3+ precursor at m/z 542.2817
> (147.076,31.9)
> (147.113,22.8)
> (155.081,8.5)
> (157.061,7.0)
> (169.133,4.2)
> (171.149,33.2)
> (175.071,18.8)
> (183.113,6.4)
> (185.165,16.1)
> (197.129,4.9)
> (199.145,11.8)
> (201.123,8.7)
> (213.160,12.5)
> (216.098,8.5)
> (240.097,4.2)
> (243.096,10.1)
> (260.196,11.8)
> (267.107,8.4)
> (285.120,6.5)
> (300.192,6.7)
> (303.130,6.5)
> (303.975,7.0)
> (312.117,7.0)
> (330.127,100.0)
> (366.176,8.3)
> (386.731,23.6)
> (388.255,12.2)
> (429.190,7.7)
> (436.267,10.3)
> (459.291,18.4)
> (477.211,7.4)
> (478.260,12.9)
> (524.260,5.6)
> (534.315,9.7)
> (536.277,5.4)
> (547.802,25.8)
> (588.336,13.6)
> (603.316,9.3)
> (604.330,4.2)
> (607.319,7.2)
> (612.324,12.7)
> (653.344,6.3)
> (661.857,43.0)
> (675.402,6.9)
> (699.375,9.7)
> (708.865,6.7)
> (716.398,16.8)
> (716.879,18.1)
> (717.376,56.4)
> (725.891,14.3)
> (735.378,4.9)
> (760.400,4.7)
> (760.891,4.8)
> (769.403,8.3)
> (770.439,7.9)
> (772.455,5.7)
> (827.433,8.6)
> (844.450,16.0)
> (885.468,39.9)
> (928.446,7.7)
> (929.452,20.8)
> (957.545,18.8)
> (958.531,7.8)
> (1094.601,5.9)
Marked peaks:
mz,ion
147.11,y1 +K
260.20,y2 +L
388.26,y4 +GA
459.29,y5 +A
588.34,y6 +E
716.40,y7 +Q
844.45,y8 +Q
957.55,y9 +L
1094.60,y10 +H
547.80,y10^2+
612.32,y11^2+ +E
661.86,y12^2+ +V
725.89,y13^2+ +Q
769.40,y14^2+ +S
175.07,b2 +SS
303.13,b3 +Q
699.38,y7-17
827.43,y8-17
603.32,y11-18^2+
653.34,y12-17^2+
716.88,y13-18^2+
717.38,y13-17^2+
760.40,y14-18^2+
760.89,y14-17^2+
157.06,b2-18
285.12,b3-18
147.08,a2
536.28,prec-18^3+
216.10,internal SQ
267.11,internal EH
366.18,internal VEH
Leading candidate: SSQVEHLQQEAGALK
Match confidence: 99%
Chemical formula: C68H113N21O25
Monoisotopic mass: 1623.8216 Da
Bonds covered: 13 of 14
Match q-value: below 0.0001
Protein: Golgin A3 (GOLGA3, A0AAA9SFD3)
Location: 810-824

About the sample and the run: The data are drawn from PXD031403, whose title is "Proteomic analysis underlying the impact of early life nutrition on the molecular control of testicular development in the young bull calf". The sample was taken from Bos taurus. Sample conditions: material: testes parenchyma. Protease: trypsin. These are HCD spectra acquired on Q Exactive.